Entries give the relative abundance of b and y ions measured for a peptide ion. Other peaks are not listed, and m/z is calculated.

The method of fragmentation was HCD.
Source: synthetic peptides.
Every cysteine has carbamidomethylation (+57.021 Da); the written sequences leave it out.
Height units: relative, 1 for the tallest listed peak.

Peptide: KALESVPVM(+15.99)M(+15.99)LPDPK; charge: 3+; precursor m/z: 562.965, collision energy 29
147.113=0.05 <y1>
244.166=1.00 <y2>
313.223=0.03 <b3>
314.687=0.01 <b6++>
359.193=0.02 <y3>
363.213=0.11 <b7++>
412.747=0.02 <b8++>
432.204=0.04 <y7++>
442.266=0.04 <b4>
456.245=0.20 <y4>
486.265=0.16 <b9++>
529.298=0.13 <b5>
530.264=0.36 <y9++>
559.783=0.07 <b10++>
569.329=0.07 <y5>
628.366=0.82 <b6>
716.365=0.14 <y6>
725.419=0.02 <b7>
824.488=0.15 <b8>
863.400=0.20 <y7>
962.469=0.04 <y8>
971.523=0.04 <b9>
1059.521=0.06 <y9>
1118.558=0.02 <b10>

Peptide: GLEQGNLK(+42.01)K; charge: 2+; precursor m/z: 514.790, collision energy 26
147.113=0.30 <y1>
171.113=0.70 <b2>
300.155=0.19 <b3>
317.218=0.27 <y2>
365.216=0.05 <y6++>
428.214=0.06 <b4>
429.738=0.19 <y7++>
430.302=0.14 <y3>
485.235=0.01 <b5>
486.280=0.07 <y8++>
544.345=0.13 <y4>
601.367=1.00 <y5>
729.425=0.68 <y6>
858.468=0.76 <y7>
882.468=0.04 <b8>

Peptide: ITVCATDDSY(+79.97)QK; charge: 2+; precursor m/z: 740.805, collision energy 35
147.113=0.15 <y1>
215.139=0.58 <b2>
275.171=0.12 <y2>
518.201=0.40 <y3>
584.205=0.06 <y9++>
605.233=0.71 <y4>
720.260=0.62 <y5>
835.287=0.47 <y6>
936.335=0.87 <y7>
1007.372=1.00 <y8>
1167.402=0.55 <y9>
1266.471=0.30 <y10>

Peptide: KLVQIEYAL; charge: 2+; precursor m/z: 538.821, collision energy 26
132.102=0.90 <y1>
203.139=0.64 <y2>
341.255=0.10 <b3>
356.224=0.10 <b6++>
366.202=0.11 <y3>
437.755=0.09 <b7++>
469.313=0.07 <b4>
473.274=0.08 <b8++>
495.245=0.08 <y4>
582.397=0.31 <b5>
711.440=0.66 <b6>
874.503=0.99 <b7>
945.540=1.00 <b8>

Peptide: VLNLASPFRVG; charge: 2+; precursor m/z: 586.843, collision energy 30
175.108=0.01 <y2>
213.160=0.34 <b2>
327.203=0.61 <b3>
331.209=0.03 <y3>
440.287=0.09 <b4>
478.277=0.02 <y4>
511.324=0.03 <b5>
537.309=0.01 <y10++>
575.330=0.47 <y5>
598.356=0.01 <b6>
662.362=0.85 <y6>
733.399=1.00 <y7>
846.483=0.27 <y8>
960.526=0.54 <y9>
1073.610=0.04 <y10>